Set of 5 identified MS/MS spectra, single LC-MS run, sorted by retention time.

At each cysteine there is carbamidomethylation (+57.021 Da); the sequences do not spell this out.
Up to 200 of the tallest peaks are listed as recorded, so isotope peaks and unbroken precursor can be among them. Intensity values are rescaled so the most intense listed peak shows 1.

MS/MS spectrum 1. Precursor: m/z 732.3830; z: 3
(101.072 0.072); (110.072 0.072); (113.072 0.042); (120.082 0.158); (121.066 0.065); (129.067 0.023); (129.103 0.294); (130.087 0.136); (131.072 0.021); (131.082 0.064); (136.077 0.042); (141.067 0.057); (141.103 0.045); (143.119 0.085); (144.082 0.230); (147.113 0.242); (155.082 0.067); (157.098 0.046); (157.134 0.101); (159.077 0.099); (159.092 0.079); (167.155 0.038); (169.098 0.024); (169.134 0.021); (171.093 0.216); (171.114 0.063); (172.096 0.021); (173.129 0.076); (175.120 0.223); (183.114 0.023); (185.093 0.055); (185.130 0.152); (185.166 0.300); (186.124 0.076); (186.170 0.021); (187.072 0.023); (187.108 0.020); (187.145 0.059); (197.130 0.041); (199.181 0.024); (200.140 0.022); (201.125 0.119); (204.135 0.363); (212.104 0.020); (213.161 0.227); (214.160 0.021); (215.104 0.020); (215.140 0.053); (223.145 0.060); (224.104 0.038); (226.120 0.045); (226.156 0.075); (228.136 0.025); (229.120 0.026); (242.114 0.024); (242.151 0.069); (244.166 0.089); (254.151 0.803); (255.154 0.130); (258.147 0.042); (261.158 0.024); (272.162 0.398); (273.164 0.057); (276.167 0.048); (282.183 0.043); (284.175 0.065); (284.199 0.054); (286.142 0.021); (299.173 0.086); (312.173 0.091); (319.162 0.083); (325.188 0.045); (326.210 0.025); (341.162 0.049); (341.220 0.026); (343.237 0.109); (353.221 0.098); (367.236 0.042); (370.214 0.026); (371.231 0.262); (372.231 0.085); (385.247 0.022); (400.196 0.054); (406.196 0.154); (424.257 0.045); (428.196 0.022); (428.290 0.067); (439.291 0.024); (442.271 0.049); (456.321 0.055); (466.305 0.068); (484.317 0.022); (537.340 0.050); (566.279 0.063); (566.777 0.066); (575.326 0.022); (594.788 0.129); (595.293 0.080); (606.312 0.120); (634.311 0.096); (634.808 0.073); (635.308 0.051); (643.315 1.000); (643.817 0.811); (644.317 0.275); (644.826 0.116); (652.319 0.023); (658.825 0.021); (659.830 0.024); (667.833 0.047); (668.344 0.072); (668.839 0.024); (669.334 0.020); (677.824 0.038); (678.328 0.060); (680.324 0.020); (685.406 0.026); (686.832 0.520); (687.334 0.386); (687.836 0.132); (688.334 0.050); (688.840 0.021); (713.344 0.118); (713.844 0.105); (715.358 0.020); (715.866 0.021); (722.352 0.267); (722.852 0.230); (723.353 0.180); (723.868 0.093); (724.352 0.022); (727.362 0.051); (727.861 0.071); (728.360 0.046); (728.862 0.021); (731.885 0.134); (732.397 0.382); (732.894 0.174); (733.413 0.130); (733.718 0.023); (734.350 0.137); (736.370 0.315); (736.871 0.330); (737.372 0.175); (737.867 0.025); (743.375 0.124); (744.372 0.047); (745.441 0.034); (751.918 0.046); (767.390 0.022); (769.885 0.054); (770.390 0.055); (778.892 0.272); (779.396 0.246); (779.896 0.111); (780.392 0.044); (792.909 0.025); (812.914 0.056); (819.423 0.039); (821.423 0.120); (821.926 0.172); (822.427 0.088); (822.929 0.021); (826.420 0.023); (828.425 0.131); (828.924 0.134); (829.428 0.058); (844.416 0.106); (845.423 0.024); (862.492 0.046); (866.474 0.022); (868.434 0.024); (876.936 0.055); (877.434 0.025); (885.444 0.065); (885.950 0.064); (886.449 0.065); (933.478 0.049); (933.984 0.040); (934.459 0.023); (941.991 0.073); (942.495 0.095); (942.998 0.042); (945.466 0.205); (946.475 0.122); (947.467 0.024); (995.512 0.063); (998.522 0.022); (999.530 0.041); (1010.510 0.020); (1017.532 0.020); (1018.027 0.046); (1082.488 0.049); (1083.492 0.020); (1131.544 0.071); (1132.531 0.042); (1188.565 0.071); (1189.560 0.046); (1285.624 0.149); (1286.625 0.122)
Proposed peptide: (carb)-PKGTIVLASPGWTTHSISDGK - good
Modifications: carbamylation on the N-terminus
Molecular formula: C97H155N27O31
Share of listed intensity explained: 55%
Bonds covered: 16 of 20
Protein: Prostaglandin reductase 1 (PTGR1, Q14914)
Species: Homo sapiens
Peak annotations:
mz,ion
147.113,y1
204.135,y2
319.162,y3
406.196,y4
606.312,y6
743.375,y7
844.416,y8
945.466,y9
1131.544,y10
566.279,y10(2+)
1188.565,y11
594.788,y11(2+)
1285.624,y12
643.315,y12(2+)
686.832,y13(2+)
722.352,y14(2+)
778.892,y15(2+)
828.425,y16(2+)
141.067,b1
129.103,y1-H2O
130.087,y1-NH3
186.124,y2-H2O
187.108,y2-NH3
634.311,y12-H2O(2+)
677.824,y13-H2O(2+)
713.344,y14-H2O(2+)
769.885,y15-H2O(2+)
819.423,y16-H2O(2+)
155.082,b3-NH3(2+)
113.072,a1
224.104,internal SPG-H2O
242.114,internal SPG
254.151,internal GTI-H2O
272.162,internal GTI
284.199,internal VLA
341.162,internal PGW
371.231,internal GTIV
428.196,internal SPGW
110.072,immonium H
159.092,immonium W
255.154,internal GTI-H2O isotope
273.164,internal GTI isotope
372.231,internal GTIV isotope
566.777,y10(2+) isotope
595.293,y11(2+) isotope
634.808,y12-H2O(2+) isotope
635.308,y12-H2O(2+) 2nd isotope
643.817,y12(2+) isotope
644.317,y12(2+) 2nd isotope
678.328,y13-H2O(2+) isotope
687.334,y13(2+) isotope
687.836,y13(2+) 2nd isotope
688.334,y13(2+) 3rd isotope
713.844,y14-H2O(2+) isotope
722.852,y14(2+) isotope
723.353,y14(2+) 2nd isotope
744.372,y7 isotope
770.390,y15-H2O(2+) isotope
779.396,y15(2+) isotope
779.896,y15(2+) 2nd isotope
780.392,y15(2+) 3rd isotope
828.924,y16(2+) isotope
829.428,y16(2+) 2nd isotope
845.423,y8 isotope
946.475,y9 isotope
1189.560,y11 isotope
1286.625,y12 isotope

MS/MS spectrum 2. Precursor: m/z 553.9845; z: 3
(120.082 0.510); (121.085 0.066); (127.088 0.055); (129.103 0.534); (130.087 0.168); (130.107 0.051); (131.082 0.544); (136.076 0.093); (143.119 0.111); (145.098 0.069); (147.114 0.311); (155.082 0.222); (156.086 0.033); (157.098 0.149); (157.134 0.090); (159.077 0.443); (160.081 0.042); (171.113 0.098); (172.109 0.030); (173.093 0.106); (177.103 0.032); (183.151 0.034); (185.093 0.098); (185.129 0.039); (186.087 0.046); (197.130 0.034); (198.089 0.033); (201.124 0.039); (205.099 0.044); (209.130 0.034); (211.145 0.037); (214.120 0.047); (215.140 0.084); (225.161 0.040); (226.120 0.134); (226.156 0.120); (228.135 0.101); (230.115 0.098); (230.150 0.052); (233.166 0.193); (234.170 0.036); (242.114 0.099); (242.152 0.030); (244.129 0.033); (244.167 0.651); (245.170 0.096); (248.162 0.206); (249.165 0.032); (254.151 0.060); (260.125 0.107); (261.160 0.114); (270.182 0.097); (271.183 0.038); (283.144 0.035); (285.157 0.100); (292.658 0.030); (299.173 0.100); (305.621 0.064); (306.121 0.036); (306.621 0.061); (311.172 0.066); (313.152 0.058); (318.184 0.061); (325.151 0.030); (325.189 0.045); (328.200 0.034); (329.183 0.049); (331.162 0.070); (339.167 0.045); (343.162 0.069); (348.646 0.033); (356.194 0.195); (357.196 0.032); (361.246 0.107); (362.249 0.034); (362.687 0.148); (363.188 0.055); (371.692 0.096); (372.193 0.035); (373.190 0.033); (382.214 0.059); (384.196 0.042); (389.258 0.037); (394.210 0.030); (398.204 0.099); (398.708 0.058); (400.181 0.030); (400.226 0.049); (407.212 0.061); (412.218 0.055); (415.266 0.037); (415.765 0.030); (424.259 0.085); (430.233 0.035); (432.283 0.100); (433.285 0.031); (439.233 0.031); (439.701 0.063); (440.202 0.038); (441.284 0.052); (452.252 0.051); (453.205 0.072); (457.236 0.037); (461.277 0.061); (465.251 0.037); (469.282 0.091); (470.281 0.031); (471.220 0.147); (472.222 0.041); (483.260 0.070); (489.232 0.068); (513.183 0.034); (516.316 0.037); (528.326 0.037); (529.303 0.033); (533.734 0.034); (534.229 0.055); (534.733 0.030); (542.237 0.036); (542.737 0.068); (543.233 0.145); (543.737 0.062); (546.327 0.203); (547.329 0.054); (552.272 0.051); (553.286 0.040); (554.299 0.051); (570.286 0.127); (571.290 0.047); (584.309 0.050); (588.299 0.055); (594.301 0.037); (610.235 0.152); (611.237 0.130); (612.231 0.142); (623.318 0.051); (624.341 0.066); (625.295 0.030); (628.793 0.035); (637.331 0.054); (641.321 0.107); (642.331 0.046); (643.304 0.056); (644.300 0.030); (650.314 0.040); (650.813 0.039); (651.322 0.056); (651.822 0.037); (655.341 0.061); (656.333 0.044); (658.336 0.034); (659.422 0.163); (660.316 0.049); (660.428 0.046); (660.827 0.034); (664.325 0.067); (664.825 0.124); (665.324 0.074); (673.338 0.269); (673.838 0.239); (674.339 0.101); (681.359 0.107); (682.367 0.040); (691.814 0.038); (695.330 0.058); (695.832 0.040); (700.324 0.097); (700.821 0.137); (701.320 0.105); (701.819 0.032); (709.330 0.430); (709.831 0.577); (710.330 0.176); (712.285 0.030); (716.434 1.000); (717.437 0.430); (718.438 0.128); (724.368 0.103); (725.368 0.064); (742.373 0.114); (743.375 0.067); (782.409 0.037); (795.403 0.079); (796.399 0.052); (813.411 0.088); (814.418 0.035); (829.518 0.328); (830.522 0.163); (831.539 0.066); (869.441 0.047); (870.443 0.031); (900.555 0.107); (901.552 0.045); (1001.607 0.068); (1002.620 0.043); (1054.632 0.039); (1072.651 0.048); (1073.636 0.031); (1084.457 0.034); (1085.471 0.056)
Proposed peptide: SATTGAVATALGLNALTK - firm
Modifications: none
Molecular formula: C71H126N20O25
Share of listed intensity explained: 39%
Bonds covered: 13 of 17
Protein: Sideroflexin-1 (SFXN1, Q9H9B4)
Species: Homo sapiens
Peak annotations:
mz,ion
147.114,y1
248.162,y2
361.246,y3
432.283,y4
546.327,y5
716.434,y7
829.518,y8
415.266,y8(2+)
900.555,y9
1001.607,y10
1072.651,y11
159.077,b2
260.125,b3
489.232,b6
588.299,b7
129.103,y1-H2O
130.087,y1-NH3
230.150,y2-H2O
529.303,y5-NH3
1054.632,y11-H2O
242.114,b3-H2O
343.162,b4-H2O
400.181,b5-H2O
471.220,b6-H2O
570.286,b7-H2O
742.373,b9-H2O
813.411,b10-H2O
131.082,a2
226.120,internal ATA-H2O
228.135,internal GAV
230.115,internal TGA
242.152,internal AVA
244.129,internal ATA
285.157,internal GLN
299.173,internal LNA
329.183,internal TGAV
331.162,internal ATTG
356.194,internal GLNA
130.107,y1-H2O isotope
160.081,b2 isotope
249.165,y2 isotope
357.196,internal GLNA isotope
362.249,y3 isotope
415.765,y8(2+) isotope
433.285,y4 isotope
472.222,b6-H2O isotope
547.329,y5 isotope
571.290,b7-H2O isotope
717.437,y7 isotope
718.438,y7 2nd isotope
743.375,b9-H2O isotope
814.418,b10-H2O isotope
830.522,y8 isotope
901.552,y9 isotope

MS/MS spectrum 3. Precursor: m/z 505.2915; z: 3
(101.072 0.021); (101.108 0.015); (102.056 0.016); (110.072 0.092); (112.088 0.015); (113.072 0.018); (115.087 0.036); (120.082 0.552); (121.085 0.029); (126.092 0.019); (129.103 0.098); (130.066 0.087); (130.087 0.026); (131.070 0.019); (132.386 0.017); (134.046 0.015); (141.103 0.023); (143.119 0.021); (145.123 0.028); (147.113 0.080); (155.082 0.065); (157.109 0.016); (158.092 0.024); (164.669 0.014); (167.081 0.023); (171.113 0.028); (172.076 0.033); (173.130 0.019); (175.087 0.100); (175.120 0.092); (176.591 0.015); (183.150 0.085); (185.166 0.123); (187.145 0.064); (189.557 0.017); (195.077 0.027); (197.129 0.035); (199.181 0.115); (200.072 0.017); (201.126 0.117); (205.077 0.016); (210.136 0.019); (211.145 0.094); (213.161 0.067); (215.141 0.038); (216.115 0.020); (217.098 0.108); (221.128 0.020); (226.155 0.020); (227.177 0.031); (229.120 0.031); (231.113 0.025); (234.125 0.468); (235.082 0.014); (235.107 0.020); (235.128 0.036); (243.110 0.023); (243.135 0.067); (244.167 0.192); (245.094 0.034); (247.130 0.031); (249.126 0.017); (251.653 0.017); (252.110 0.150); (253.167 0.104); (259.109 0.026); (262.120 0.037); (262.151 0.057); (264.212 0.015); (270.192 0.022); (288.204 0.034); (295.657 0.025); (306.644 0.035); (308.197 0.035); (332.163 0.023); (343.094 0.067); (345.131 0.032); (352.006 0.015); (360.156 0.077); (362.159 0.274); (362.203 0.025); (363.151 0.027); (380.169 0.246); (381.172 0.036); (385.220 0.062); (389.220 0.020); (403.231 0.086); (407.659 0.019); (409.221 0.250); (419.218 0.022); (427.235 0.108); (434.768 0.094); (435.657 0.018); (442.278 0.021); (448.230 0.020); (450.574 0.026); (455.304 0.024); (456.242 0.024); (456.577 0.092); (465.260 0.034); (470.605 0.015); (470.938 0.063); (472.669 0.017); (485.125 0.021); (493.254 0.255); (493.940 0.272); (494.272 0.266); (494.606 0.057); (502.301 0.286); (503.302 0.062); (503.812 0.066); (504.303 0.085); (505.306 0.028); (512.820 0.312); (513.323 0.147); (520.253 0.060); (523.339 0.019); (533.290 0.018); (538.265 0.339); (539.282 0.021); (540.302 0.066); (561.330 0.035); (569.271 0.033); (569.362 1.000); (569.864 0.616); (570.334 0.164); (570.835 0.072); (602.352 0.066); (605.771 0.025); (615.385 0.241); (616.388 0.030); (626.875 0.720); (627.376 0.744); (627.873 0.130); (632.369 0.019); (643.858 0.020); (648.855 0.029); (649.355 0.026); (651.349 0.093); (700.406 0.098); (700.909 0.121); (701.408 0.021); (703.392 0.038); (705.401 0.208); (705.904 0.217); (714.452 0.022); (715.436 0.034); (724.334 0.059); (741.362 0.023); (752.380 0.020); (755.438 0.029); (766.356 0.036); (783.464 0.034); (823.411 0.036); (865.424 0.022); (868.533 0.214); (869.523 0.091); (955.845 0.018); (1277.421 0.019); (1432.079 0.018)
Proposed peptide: NFDLRPGVIVRDL - firm
Modifications: none
Molecular formula: C68H112N20O19
Share of listed intensity explained: 45%
Bonds covered: 10 of 12
Peak annotations:
mz,ion
247.130,y2
403.231,y3
502.301,y4
251.653,y4(2+)
615.385,y5
308.197,y5(2+)
714.452,y6
868.533,y8
434.768,y8(2+)
512.820,y9(2+)
569.362,y10(2+)
626.875,y11(2+)
700.406,y12(2+)
262.120,b2
229.120,y2-H2O
385.220,y3-H2O
245.094,b2-NH3
234.125,a2
112.088,immonium R-NH3
120.082,immonium F
121.085,immonium F isotope
235.128,a2 isotope
503.302,y4 isotope
513.323,y9(2+) isotope
569.864,y10(2+) isotope
616.388,y5 isotope
627.376,y11(2+) isotope
627.873,y11(2+) 2nd isotope
700.909,y12(2+) isotope
701.408,y12(2+) 2nd isotope

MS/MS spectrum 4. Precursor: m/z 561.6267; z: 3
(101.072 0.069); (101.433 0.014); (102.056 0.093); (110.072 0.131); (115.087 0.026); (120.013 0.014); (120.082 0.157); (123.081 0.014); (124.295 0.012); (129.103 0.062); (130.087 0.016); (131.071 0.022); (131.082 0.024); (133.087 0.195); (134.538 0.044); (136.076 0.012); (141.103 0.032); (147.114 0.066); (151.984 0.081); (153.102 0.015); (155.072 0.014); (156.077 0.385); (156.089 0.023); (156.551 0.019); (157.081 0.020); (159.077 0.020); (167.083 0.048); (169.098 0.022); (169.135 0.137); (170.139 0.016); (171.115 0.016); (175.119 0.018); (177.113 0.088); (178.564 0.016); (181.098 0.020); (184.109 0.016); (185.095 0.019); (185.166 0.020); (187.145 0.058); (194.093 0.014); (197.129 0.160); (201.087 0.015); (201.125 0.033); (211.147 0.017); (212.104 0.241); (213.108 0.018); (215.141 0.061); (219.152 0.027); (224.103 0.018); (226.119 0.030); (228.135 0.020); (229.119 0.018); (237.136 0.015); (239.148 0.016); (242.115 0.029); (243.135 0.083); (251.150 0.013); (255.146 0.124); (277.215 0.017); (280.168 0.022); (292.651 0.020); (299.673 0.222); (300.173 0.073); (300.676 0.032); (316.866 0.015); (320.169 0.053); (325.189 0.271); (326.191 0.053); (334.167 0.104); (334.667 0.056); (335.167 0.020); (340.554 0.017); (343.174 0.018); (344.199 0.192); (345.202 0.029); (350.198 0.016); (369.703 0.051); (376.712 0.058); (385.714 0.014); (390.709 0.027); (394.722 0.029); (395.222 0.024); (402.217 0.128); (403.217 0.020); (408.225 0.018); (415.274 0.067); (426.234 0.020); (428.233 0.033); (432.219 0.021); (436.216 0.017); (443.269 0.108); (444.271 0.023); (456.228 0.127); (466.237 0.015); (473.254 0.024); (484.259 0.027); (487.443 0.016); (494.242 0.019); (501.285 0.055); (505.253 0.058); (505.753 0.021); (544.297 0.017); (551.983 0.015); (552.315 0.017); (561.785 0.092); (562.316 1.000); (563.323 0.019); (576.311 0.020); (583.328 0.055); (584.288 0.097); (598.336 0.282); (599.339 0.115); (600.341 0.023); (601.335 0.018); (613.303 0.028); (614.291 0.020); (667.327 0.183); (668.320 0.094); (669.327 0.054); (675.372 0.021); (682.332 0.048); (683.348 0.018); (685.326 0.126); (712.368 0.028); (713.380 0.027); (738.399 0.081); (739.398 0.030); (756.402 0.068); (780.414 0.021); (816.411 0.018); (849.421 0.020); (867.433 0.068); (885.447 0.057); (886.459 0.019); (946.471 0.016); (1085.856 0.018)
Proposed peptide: PNLMQTLEGTPVFVH - firm
Modifications: none
Molecular formula: C76H119N19O22S
Share of listed intensity explained: 57%
Bonds covered: 13 of 14
Peak annotations:
mz,ion
156.077,y1
255.146,y2
402.217,y3
501.285,y4
251.150,y4(2+)
598.336,y5
299.673,y5(2+)
350.198,y6(2+)
756.402,y7
885.447,y8
212.104,b2
325.189,b3
456.228,b4
584.288,b5
685.326,b6
237.136,y2-H2O
738.399,y7-H2O
369.703,y7-H2O(2+)
867.433,y8-H2O
194.093,b2-H2O
667.327,b6-H2O
668.320,b6-NH3
780.414,b7-H2O
184.109,a2
428.233,a4
131.082,internal GT-CO
159.077,internal GT
169.135,internal PV-CO
187.145,internal TL-CO
197.129,internal PV
215.141,internal TL
228.135,internal NL
243.135,internal LE
344.199,internal PVF
443.269,internal PVFV
101.072,immonium Q
102.056,immonium E
110.072,immonium H
120.082,immonium F
157.081,y1 isotope
170.139,internal PV-CO isotope
213.108,b2 isotope
300.173,y5(2+) isotope
300.676,y5(2+) 2nd isotope
326.191,b3 isotope
345.202,internal PVF isotope
403.217,y3 isotope
444.271,internal PVFV isotope
599.339,y5 isotope
600.341,y5 2nd isotope
669.327,b6-NH3 isotope
739.398,y7-H2O isotope

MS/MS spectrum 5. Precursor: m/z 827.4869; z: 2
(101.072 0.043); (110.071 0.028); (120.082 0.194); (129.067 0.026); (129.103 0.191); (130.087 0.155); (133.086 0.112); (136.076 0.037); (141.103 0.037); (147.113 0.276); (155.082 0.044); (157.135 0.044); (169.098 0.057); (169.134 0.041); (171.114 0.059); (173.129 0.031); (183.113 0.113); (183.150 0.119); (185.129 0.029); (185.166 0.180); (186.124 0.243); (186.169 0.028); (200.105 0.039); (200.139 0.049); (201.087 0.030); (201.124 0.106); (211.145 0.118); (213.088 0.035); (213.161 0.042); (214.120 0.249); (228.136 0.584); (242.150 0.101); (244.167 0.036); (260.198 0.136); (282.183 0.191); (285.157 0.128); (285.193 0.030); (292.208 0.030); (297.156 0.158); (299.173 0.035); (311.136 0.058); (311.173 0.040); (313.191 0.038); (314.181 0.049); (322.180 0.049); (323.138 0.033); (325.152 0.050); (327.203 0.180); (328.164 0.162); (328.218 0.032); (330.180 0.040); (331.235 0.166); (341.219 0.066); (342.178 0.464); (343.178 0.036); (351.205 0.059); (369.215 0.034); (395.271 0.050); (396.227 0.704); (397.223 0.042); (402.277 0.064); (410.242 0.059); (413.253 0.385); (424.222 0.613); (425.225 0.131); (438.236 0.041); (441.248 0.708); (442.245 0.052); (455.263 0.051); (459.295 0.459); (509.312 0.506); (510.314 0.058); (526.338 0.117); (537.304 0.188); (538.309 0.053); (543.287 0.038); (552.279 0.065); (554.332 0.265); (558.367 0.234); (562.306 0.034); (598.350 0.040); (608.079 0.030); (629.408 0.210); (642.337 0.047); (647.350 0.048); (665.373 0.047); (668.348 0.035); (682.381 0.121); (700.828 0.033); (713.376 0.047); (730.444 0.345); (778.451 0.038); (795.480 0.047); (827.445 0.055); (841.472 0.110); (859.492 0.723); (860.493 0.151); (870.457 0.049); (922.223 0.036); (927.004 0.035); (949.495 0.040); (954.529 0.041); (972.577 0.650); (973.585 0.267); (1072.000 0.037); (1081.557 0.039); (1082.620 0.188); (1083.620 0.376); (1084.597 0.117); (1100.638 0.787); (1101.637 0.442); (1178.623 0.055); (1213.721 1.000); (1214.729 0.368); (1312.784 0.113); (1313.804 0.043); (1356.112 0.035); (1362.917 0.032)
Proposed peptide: GGLNVIQLETAVGAAIK - firm
Modifications: none
Molecular formula: C73H128N20O23
Share of listed intensity explained: 73%
Bonds covered: 14 of 16
Protein: UTP--glucose-1-phosphate uridylyltransferase (UGP2, Q16851)
Species: Homo sapiens
Peak annotations:
mz,ion
147.113,y1
260.198,y2
331.235,y3
402.277,y4
459.295,y5
558.367,y6
629.408,y7
730.444,y8
859.492,y9
972.577,y10
1100.638,y11
1213.721,y12
1312.784,y13
228.136,b3
342.178,b4
441.248,b5
554.332,b6
795.480,b8
129.103,y1-H2O
130.087,y1-NH3
841.472,y9-H2O
1082.620,y11-H2O
1083.620,y11-NH3
325.152,b4-NH3
424.222,b5-NH3
537.304,b6-NH3
665.373,b7-NH3
778.451,b8-NH3
200.139,a3
314.181,a4
413.253,a5
526.338,a6
129.067,internal GA
157.135,internal AI-CO
171.114,internal GL
185.129,internal AI
185.166,internal VI-CO
186.124,internal NV-CO
200.105,internal GAA
213.161,internal VI
214.120,internal NV
242.150,internal IQ
285.157,internal GLN
299.173,internal AVGA
313.191,internal GAAI
327.203,internal LNV
341.219,internal VIQ
455.263,internal NVIQ
101.072,immonium Q
186.169,internal VI-CO isotope
425.225,b5-NH3 isotope
538.309,b6-NH3 isotope
860.493,y9 isotope
973.585,y10 isotope
1101.637,y11 isotope
1214.729,y12 isotope

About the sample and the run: The sample was sourced from Homo sapiens. Experimental condition: method: Q Exactive, LC-MS/MS. For these spectra the fragmentation method was HCD.